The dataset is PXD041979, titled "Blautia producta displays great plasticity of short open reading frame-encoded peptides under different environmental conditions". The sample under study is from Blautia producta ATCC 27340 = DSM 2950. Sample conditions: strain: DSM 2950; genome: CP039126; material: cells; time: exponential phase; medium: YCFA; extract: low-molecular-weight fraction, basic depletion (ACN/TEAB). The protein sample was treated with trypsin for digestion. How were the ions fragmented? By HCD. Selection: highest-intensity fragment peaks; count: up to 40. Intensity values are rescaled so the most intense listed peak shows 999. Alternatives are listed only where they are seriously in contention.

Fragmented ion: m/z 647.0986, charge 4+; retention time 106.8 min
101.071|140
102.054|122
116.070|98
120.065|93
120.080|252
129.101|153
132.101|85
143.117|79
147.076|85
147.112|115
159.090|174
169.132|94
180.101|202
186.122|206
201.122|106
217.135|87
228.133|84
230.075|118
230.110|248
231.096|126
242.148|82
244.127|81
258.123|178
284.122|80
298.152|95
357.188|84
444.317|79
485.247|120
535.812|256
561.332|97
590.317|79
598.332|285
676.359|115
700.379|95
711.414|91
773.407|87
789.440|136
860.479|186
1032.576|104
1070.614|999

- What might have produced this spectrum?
  WAVQLIQSNFDNVPLALDTANKK
ID confidence: 99%

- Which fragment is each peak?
  147.11 y1
561.33 y5
676.36 y6
789.44 y7
860.48 y8
1070.61 y10
535.81 y10(2+)
773.41 y14(2+)
258.12 b2
357.19 b3
485.25 b4
598.33 b5
711.41 b6
129.10 y1-H2O
228.13 internal VQ
230.08 internal DN
242.15 internal QL
101.07 imm(Q)
120.08 imm(F)
159.09 imm(W)

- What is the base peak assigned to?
  Assignment for m/z 1070.614: y10, i.e. the last 10 residues (PLALDTANKK), charge 1+.